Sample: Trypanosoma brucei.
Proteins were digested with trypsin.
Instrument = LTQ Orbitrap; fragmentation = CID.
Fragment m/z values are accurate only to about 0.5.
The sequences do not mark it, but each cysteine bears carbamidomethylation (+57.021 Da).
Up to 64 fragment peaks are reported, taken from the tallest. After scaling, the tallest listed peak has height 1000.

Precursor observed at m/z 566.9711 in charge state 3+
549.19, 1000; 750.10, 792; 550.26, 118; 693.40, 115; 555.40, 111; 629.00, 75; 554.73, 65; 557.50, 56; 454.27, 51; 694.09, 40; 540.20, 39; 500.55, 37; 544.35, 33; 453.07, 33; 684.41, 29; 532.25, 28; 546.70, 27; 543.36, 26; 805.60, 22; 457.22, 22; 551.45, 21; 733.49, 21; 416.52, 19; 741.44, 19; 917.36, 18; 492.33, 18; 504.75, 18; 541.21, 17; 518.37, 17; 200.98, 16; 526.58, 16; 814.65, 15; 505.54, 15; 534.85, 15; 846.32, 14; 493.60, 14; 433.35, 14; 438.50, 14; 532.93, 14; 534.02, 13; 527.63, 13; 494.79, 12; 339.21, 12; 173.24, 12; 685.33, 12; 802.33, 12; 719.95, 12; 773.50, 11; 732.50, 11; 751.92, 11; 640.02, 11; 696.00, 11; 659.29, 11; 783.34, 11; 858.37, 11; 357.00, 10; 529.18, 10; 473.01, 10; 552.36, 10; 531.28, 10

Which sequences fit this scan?
AELENGEDLSVGKLPK (0.99)

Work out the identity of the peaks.
629.00 is y12 2+; 693.40 is y13 2+; 750.10 is y14 2+; 500.55 is y14 3+; 557.50 is b5; 684.41 is y13-H2O 2+; 805.60 is y15-H2O 2+; 540.20 is b5-NH3; 541.21 is b5-NH3 iso1

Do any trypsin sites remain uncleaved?
1 left uncut: after K13.